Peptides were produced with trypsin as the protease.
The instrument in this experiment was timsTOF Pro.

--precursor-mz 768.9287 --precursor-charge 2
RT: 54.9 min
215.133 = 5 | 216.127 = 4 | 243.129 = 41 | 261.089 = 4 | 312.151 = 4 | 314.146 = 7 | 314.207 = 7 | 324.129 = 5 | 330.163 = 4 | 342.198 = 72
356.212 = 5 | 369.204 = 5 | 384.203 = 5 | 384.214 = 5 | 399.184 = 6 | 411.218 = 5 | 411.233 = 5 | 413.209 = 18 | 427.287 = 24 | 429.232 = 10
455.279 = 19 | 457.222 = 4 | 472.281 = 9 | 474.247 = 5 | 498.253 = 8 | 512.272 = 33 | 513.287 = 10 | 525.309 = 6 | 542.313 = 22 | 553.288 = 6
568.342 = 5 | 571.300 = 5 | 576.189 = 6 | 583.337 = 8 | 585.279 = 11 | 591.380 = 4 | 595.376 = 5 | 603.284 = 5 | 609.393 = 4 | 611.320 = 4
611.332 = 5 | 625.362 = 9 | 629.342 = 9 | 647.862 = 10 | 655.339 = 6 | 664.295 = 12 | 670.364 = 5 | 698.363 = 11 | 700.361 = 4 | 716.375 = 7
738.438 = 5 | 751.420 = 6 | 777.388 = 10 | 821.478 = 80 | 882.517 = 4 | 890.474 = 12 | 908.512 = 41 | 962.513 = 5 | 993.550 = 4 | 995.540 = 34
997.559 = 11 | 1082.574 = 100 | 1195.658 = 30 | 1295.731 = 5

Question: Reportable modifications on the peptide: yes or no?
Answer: Negative.

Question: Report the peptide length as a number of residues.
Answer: The peptide has 15 residues.

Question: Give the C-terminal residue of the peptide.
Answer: Histidine, i.e. H.

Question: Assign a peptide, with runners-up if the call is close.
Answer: LEVISSSPVLVVTGH
Est. probability: 99%

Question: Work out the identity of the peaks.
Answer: a2 (215.133), b2 (243.129), y3 (314.146), a3 (314.207), b3 (342.198), y4 (413.209), a4 (427.287), int. EVIS (429.232), b4 (455.279), y5 (512.272), b5 (542.313), int. PVLVVT (609.393), b6-H2O (611.332), y6 (625.362), b6 (629.342), y13 2+ (647.862), b7-H2O (698.363), b7 (716.375), y8 (821.478), y9 (908.512), y10 (995.540), y11 (1082.574), y12 (1195.658)

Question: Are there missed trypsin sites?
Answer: No missed sites.

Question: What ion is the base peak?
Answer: The peak at m/z 1082.574 is the ion y11, which here means the last 11 residues (SSSPVLVVTGH), charge 1+.